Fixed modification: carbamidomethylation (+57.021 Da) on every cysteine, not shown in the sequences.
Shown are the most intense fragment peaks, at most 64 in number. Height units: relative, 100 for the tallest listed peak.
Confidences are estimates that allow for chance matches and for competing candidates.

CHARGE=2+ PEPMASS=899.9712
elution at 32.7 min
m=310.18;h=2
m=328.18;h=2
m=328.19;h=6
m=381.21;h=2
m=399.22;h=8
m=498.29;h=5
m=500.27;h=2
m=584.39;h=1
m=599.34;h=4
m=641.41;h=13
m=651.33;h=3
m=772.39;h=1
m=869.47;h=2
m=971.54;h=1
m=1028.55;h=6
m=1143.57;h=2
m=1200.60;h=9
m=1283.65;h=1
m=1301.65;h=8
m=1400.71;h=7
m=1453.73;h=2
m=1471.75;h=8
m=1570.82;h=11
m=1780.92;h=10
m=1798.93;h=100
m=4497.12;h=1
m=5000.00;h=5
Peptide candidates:
1. EVVAVTGDGTNDGPALKR (confidence 0.99)
Molecular formula: C75H127N23O28 | Calculated mass: 1797.9221 Da | Mass error: +3.2 ppm | Matched intensity: 89% | Backbone bonds with an ion: 10 of 17 | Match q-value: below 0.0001 | Neutral mass: 1797.928 Da
Ion assignments:
310.18 → b3-H2O
328.19 → b3
381.21 → b4-H2O
399.22 → b4
498.29 → b5
584.39 → y5
599.34 → b6
641.41 → y6
651.33 → y13++
971.54 → y9
1028.55 → y10
1143.57 → y11
1200.60 → y12
1301.65 → y13
1400.71 → y14
1453.73 → y15-H2O
1471.75 → y15
1570.82 → y16
1798.93 → p

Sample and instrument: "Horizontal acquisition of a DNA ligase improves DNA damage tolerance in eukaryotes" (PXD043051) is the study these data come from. In terms of species, the sample is from Adineta vaga. Conditions of this sample: material: whole animal soluble protein extract. For digestion, trypsin was used. The experiment used timsTOF Pro as its mass spectrometer.